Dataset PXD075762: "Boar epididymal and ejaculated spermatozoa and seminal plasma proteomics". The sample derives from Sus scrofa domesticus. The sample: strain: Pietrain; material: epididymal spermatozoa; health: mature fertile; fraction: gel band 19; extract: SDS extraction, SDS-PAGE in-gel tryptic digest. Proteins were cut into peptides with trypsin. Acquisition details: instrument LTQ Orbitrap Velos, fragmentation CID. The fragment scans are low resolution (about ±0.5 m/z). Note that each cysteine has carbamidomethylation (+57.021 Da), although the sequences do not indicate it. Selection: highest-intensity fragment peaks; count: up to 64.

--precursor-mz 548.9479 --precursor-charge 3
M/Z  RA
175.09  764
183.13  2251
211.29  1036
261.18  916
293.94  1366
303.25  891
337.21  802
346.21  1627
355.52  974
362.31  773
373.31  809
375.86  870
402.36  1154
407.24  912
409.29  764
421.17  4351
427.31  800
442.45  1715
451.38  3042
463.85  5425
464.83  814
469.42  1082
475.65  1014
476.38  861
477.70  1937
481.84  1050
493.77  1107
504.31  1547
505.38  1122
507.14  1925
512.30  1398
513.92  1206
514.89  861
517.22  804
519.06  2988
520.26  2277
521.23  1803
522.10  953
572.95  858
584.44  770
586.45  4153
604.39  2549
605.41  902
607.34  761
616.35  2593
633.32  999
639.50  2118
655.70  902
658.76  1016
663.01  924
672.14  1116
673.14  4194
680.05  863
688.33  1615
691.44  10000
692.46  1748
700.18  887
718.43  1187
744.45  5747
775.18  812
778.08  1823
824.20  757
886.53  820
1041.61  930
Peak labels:
- 175.09: y1
- 303.25: y2
- 402.36: y3
- 604.39: y4
- 691.44: y5
- 451.38: y7 2+
- 700.18: y11 2+
- 584.44: b5
- 744.45: b6
- 421.17: b7 2+
- 477.70: b8 2+
- 1041.61: b9
- 672.14: b11 2+
- 586.45: y4-H2O
- 663.01: b11-H2O 2+
- 605.41: y4 isotope
- 692.46: y5 isotope
Top hit: VFHSLCPISW[Oxidation]VQR, 75%